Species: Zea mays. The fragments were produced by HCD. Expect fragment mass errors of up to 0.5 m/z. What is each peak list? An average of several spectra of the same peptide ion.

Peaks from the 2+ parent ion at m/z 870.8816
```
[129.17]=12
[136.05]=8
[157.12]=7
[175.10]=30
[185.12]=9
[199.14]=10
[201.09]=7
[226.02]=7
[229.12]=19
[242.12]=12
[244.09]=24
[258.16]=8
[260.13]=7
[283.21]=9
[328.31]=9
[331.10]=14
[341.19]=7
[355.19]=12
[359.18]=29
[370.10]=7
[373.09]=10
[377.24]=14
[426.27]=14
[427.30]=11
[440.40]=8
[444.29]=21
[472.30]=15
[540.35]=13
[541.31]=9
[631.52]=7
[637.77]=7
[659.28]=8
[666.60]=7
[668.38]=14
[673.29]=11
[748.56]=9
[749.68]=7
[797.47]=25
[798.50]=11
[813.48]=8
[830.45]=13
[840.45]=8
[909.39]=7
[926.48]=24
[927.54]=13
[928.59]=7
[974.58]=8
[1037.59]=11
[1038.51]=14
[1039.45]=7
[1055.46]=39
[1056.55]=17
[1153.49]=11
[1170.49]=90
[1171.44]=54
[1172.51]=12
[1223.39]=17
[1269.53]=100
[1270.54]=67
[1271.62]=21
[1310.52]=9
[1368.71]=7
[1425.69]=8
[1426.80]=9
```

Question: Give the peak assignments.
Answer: 175.10 is y_1, 377.24 is y_3, 540.35 is y_4, 668.38 is y_5, 926.48 is y_7, 1055.46 is y_8, 1170.49 is y_9, 1269.53 is y_10, 1368.71 is y_11, 1425.69 is y_12, 229.12 is b_2, 373.09 is b_4, 472.30 is b_5, 157.12 is y_1-H2O, 359.18 is y_3-H2O, 909.39 is y_7-NH3, 1038.51 is y_8-NH3, 1153.49 is y_9-NH3, 355.19 is b_4-H2O, 201.09 is a_2, 444.29 is a_5, 797.47 is y_6 or b_8-H2O, 136.05 is imm. Y, 927.54 is y_7 13C, 1039.45 is y_8-NH3 13C, 1056.55 is y_8 13C, 1171.44 is y_9 13C, 1270.54 is y_10 13C

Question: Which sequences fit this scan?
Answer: LDSGVVDEEEQYSDR
Match probability: 99%

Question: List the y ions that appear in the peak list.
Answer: y1, y3, y4, y5, y7, y8, y9, y10, y11 and y12.

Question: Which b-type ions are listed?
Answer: b2, b4 and b5.

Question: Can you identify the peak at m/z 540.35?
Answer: Identity of m/z 540.35: y_4 - the last 4 residues (YSDR), charge 1+.